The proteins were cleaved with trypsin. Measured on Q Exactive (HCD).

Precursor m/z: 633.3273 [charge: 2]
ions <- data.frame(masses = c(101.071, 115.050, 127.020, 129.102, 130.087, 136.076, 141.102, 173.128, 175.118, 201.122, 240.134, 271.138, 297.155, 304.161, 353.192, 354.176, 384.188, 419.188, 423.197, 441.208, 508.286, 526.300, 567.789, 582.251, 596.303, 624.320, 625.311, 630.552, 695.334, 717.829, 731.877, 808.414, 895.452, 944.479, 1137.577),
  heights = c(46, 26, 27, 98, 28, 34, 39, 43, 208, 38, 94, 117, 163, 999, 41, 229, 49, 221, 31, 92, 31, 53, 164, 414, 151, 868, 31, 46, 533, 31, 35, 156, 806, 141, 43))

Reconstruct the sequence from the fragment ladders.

From precursor m/z 633.3273 and charge 2+, the neutral mass comes to 1264.640 Da.

y series | from C-terminus | start H2O + H+ (19.018):
y1 175.118: +156.100 = R
y2 304.161: +129.043 = E
y3 419.188: +115.027 = D
y4 582.251: +163.063 = Y
y5 695.334: +113.083 = L/I
y6 808.414: +113.080 = L/I
y7 895.452: +87.038 = S
y ion 1137.577: +242.125 = a gap, perhaps E + L/I, or K + N
What remains between the final y ion and the whole peptide (MH+)? 128.07 = Q

Sequence with mass gaps: Q{242.125}SLLYDER. I and L are not distinguished.

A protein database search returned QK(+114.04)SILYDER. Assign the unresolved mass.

K(+114.04) accounts for the 242.125 gap (calc. 242.138).
Total: 1264.641 Da calculated, 1264.640 Da from the precursor.

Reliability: 99%
What each peak is:
m/z 175.118: y1+
m/z 304.161: y2+
m/z 419.188: y3+
m/z 582.251: y4+
m/z 695.334: y5+
m/z 808.414: y6+
m/z 895.452: y7+
m/z 1137.577: y8+
m/z 353.192: b2-H2O+
m/z 354.176: b2-NH3+
m/z 441.208: b3-NH3+
m/z 944.479: b7-H2O+
m/z 101.071: a1+
m/z 624.320: p-H2O++
m/z 173.128: SI-CO internal
m/z 201.122: SI internal
m/z 136.076: Imm-Y